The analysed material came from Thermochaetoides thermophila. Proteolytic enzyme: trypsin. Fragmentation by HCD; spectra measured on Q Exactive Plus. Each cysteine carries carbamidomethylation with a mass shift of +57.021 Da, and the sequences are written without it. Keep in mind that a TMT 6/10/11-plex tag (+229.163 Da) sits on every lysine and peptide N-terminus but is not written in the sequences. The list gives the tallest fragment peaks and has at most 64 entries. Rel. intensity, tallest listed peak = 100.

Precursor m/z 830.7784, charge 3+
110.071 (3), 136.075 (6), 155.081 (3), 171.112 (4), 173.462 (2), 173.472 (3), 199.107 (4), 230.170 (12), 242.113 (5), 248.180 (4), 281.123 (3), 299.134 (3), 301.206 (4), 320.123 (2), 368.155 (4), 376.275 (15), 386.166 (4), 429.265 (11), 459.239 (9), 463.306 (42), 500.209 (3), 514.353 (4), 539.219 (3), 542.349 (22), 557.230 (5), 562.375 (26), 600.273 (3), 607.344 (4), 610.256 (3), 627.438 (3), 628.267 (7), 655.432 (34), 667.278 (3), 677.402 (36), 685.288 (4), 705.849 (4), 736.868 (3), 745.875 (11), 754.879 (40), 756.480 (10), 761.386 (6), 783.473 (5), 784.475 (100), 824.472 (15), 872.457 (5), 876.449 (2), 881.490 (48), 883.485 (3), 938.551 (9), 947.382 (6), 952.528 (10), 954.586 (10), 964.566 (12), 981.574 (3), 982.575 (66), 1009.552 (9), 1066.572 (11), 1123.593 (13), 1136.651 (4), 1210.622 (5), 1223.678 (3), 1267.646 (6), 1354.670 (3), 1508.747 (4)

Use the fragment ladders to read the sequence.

The precursor appears at m/z 830.7784 with charge 3+; its neutral mass is 2489.313 Da.

y series, read from the C-terminus, beginning at water plus a proton (19.018):
y1 376.275: +357.257 = K(+229.16)
y2 463.306: +87.031 = S
y3 562.375: +99.069 = V
y4 677.402: +115.027 = D
y5 824.472: +147.070 = F
y6 881.490: +57.018 = G
y7 952.528: +71.038 = A
y8 1009.552: +57.024 = G
y9 1066.572: +57.020 = G
y10 1123.593: +57.021 = G
y11 1210.622: +87.029 = S
y12 1267.646: +57.024 = G
y13 1354.670: +87.024 = S
y15 1508.747: +154.077 = a gap (could be G + P, in either order)
MH+ - last y ion: 981.57 = a gap that this step does not resolve

The b ladder begins at 1.007 (a proton) and is read from the N-terminus:
b1 301.206: +300.199 = A with the terminal +229.16
b2 429.265: +128.059 = Q
b3 542.349: +113.084 = L/I
b4 655.432: +113.083 = L/I
b5 784.475: +129.043 = E
b7 982.575: +198.100 = a gap (could be P + T, in either order)
b9 1136.651: +154.076 = a gap (could be G + P, in either order)
b10 1223.678: +87.027 = S

So far the sequence reads AQLLE<gap 198.100><gap 154.076>SGSGGGAGFDVSK, with masses in place of the unread parts. I and L are not distinguished.

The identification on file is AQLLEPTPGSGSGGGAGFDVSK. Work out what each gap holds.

- PT: calculated 198.100, observed 198.100
- PG: calculated 154.074, observed 154.076
Calculated mass 2489.317 Da; observed 2489.313 Da.

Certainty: very strong, 99%
Labelled peaks:
ion	m/z
b5	784.475
b7	982.575
y6	881.490
y2	463.306
y15^2	754.879
y4	677.402
b4	655.432
y3	562.375
b3	542.349
y5	824.472
y1	376.275
y10	1123.593
tag ion	230.170
b7-H2O	964.566
y15-H2O^2	745.875
b2	429.265
y9	1066.572
a7	954.586
a5	756.480
y7	952.528
y8	1009.552
y12	1267.646
internal-PGS	242.113
y11	1210.622
y15	1508.747
a3	514.353
internal-PGSGS	386.166
internal-PT-CO	171.112
b9	1136.651
internal-PT	199.107
b1	301.206
b10	1223.678
internal-PG	155.081
a4	627.438
y13	1354.670
internal-PGSG	299.134
internal-GFD	320.123